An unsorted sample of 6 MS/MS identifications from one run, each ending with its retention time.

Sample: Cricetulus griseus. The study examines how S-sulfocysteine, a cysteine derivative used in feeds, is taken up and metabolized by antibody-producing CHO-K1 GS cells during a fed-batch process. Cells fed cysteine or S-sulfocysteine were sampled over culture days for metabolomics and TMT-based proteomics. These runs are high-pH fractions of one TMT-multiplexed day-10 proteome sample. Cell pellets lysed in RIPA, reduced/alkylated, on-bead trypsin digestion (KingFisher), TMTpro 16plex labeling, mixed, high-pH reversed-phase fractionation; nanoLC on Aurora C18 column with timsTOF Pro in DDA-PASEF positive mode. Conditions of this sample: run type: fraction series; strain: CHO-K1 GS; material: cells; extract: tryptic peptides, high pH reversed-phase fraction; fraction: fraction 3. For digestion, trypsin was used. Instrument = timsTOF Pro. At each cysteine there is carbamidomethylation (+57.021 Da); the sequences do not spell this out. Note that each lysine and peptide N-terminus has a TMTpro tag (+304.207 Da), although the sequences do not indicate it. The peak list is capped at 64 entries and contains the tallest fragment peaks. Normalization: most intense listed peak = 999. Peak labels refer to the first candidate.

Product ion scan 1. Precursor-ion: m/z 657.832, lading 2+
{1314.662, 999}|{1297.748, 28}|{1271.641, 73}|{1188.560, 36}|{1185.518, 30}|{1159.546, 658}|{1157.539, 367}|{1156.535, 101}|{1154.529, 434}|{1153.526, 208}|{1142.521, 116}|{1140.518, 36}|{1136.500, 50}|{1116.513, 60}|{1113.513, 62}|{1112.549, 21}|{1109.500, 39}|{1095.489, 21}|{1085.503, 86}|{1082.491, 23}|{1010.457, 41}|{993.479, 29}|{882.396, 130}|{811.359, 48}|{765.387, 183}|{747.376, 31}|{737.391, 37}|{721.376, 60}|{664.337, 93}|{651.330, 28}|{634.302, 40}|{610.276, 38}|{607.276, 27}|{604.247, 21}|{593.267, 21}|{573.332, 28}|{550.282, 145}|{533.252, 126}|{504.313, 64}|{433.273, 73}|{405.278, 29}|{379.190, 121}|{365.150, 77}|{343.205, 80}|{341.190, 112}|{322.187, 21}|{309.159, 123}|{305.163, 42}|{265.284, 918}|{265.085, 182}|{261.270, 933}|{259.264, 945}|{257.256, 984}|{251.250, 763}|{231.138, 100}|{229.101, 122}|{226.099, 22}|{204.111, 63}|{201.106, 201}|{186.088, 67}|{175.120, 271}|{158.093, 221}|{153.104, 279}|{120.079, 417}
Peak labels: immonium F at 120.079; y1-NH3 at 158.093; y1 at 175.120; y2-NH3 at 305.163; y2 at 322.187; a1 at 405.278; b1 at 433.273; b2 at 504.313; y4-NH3 at 533.252; y4 at 550.282; y5-NH3 at 634.302; y5 at 651.330; b3 at 664.337; a4 at 737.391; b4-H2O at 747.376; b4 at 765.387; y6 at 811.359; y7 at 882.396; b6 at 993.479; precursor at 1314.662
Ranked matches:
#1 QACTPMFR [firm]
RT: 68.6 min

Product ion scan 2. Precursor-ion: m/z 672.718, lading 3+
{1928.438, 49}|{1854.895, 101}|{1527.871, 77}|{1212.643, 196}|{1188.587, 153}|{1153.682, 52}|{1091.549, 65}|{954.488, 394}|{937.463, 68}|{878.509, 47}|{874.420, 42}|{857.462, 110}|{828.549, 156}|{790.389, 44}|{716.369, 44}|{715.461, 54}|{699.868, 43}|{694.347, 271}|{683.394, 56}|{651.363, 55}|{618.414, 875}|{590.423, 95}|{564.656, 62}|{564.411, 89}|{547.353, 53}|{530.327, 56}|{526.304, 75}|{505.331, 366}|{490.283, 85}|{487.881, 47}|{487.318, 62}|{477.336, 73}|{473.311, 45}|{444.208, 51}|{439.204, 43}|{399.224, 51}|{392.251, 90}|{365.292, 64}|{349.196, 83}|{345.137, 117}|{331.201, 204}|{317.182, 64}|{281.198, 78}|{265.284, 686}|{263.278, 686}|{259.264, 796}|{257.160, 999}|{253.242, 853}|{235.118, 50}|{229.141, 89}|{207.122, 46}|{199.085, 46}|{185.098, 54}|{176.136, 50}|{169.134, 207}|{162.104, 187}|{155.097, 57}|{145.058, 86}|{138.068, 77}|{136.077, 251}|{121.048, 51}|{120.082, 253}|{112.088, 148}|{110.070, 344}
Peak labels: immonium H at 110.070; immonium R-NH3 at 112.088; b1 at 392.251; a2 at 477.336; b2-H2O at 487.318; b2 at 505.331; a3 at 590.423; b3 at 618.414; internal-PVRPED at 694.347; y12++ at 699.868; b4 at 715.461; b5 at 828.549; b13++ at 878.509; y8-NH3 at 937.463; y8 at 954.488; y9 at 1091.549; y10 at 1188.587
Ranked matches:
#1 SIIPLPHPVRPEDIE [firm]
RT: 119.8 min

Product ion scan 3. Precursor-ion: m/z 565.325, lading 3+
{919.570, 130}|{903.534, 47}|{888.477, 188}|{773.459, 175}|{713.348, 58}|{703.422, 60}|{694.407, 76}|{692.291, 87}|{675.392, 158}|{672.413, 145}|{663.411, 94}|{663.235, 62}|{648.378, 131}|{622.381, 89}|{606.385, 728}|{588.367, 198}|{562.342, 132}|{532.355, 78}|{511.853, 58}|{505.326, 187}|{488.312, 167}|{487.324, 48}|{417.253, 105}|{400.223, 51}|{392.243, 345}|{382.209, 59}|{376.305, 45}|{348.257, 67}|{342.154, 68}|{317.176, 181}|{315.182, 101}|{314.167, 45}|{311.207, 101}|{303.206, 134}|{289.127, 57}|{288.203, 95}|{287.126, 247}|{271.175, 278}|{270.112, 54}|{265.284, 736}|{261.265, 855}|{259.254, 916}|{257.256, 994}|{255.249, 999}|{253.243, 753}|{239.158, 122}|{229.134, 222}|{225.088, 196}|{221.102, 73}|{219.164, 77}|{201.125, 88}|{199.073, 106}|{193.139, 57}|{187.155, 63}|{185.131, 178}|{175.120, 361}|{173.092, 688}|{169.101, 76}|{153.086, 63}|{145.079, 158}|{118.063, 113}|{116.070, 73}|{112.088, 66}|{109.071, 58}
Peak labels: immonium R-NH3 at 112.088; y1 at 175.120; y2-NH3 at 271.175; y2 at 288.203; b1 at 392.243; y3-NH3 at 400.223; y3 at 417.253; b2-H2O at 487.324; b2 at 505.326; b3-H2O at 588.367; b3 at 606.385; y6 at 672.413; b4-H2O at 675.392; y7 at 773.459; y8 at 888.477; b6-H2O at 903.534
Ranked matches:
#1 SLTSLDTALAELR [firm]
RT: 145.7 min

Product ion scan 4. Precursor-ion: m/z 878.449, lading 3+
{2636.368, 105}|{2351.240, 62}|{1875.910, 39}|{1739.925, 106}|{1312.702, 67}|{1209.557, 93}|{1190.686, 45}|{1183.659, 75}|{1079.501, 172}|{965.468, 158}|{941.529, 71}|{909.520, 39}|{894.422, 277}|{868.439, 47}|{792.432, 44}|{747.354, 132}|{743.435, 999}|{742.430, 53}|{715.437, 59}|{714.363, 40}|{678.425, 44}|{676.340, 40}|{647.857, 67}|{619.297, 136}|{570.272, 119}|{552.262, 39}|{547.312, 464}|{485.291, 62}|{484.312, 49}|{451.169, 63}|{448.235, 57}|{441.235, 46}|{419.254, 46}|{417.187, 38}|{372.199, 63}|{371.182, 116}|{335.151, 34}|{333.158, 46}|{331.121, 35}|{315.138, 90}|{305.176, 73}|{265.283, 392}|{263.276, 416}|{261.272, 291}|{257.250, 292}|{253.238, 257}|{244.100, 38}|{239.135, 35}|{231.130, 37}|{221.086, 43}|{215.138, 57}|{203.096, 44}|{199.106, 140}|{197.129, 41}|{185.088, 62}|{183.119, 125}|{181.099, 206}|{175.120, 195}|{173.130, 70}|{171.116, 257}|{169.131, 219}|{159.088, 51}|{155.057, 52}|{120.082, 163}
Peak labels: immonium F at 120.082; y1 at 175.120; y2 at 335.151; b1 at 419.254; internal-PTIE at 441.235; y3 at 448.235; b2 at 547.312; internal-PTIEE at 570.272; y5 at 619.297; a4 at 715.437; b4 at 743.435; y6 at 747.354; y7 at 894.422; b6 at 941.529; y8 at 965.468; y9 at 1079.501; b8 at 1183.659; b9 at 1312.702; b13 at 1739.925
Ranked matches:
#1 NQPVPTIEEIENAFQGNLCR [firm]
RT: 165.1 min

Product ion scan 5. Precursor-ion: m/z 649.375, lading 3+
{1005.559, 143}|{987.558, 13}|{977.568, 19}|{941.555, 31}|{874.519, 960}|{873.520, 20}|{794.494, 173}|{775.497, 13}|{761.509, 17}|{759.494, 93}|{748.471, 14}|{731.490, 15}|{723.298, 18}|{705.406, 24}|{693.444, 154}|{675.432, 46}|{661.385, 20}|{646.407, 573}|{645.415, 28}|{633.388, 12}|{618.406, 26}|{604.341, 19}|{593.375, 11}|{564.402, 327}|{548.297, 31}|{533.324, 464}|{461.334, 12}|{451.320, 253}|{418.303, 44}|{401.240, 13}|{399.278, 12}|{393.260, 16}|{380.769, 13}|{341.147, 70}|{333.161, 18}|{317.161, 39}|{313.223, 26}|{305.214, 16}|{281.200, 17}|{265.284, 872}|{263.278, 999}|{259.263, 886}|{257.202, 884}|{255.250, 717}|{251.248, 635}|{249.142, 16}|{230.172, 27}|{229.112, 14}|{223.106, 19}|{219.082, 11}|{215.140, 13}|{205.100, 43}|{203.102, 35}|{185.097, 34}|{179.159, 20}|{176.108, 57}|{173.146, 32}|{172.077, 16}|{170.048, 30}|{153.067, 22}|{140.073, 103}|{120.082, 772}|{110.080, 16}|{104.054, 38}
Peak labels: immonium M at 104.054; immonium F at 120.082; cleaved tag at 305.214; b1 at 418.303; y1 at 451.320; b2 at 533.324; y2 at 564.402; a3 at 618.406; b3 at 646.407; y3-H2O at 675.432; y3 at 693.444; b4 at 759.494; y4 at 794.494; b5 at 874.519; y5 at 941.555; a6 at 977.568; b6-H2O at 987.558; b6 at 1005.559
Ranked matches:
#1 LDILDMFTEIK [firm]
RT: 173.6 min

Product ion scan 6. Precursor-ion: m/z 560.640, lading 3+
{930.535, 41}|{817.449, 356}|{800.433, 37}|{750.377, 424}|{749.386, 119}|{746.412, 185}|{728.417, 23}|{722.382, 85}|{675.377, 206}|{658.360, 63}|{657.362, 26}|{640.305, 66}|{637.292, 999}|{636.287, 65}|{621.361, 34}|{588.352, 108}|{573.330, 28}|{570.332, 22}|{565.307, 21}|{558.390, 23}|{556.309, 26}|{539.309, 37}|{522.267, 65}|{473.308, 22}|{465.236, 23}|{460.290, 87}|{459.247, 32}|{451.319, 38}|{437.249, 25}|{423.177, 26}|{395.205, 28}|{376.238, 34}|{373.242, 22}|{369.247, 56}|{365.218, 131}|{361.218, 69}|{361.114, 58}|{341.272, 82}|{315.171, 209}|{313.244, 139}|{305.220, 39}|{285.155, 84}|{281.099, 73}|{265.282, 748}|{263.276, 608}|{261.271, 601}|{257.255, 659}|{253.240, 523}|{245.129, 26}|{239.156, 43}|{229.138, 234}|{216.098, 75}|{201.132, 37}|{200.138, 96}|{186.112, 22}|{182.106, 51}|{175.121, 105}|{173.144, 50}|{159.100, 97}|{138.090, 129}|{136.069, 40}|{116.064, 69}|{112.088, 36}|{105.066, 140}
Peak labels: immonium R-NH3 at 112.088; y1 at 175.121; y2-NH3 at 245.129; y3 at 361.218; internal-LLAA at 369.247; a1 at 437.249; y4 at 460.290; b1 at 465.236; b2 at 522.267; y5-H2O at 570.332; y5 at 588.352; b3 at 637.292; y6-H2O at 657.362; y6-NH3 at 658.360; y6 at 675.377; a4 at 722.382; y7 at 746.412; b4 at 750.377; y8-NH3 at 800.433; y8 at 817.449; y9 at 930.535
Ranked matches:
#1 CGDLLAASQVVSR [firm]
RT: 101.8 min